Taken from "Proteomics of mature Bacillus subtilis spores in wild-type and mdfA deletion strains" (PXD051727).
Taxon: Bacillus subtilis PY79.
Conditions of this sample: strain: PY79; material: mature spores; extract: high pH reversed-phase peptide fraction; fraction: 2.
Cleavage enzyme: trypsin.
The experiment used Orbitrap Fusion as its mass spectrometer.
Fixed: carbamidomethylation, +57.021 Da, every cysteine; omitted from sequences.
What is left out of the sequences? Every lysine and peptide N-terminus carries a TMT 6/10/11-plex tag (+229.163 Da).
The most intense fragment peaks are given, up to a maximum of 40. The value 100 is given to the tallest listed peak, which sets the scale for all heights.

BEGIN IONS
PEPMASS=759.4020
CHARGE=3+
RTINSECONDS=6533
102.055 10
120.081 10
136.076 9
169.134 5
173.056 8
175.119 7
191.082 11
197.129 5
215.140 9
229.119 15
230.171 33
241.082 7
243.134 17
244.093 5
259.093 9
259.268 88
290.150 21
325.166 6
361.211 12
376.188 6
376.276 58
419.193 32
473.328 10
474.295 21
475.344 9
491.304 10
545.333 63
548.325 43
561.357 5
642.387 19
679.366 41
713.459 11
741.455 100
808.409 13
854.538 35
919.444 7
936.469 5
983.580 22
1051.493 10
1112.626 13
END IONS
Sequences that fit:
1) MIAPVLEELDQEMGDK [confident]
Precursor mass error: -0.2 ppm; Explained intensity: 74%; Bond coverage: 15 of 15; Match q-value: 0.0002; From protein: Thioredoxin (trxA, P14949); Location: 34-49; Protein's organism: Bacillus subtilis; Precursor neutral mass: 2275.184 Da
Peaks accounted for: immonium E = 102.055, internal-PV-CO = 169.134, internal-GD = 173.056, internal-PV = 197.129, internal-LE-CO = 215.140, internal-LD = 229.119, cleaved tag = 230.171, internal-EE-H2O = 241.082, internal-LE = 243.134, internal-DQ = 244.093, internal-EE = 259.093, b1 = 361.211, y1 = 376.276, b2 = 474.295, y2 = 491.304, b3 = 545.333, y3 = 548.325, b4 = 642.387, y4 = 679.366, a5 = 713.459, b5 = 741.455, y5 = 808.409, b6 = 854.538, y6-NH3 = 919.444, y6 = 936.469, b7 = 983.580, y7 = 1051.493, b8 = 1112.626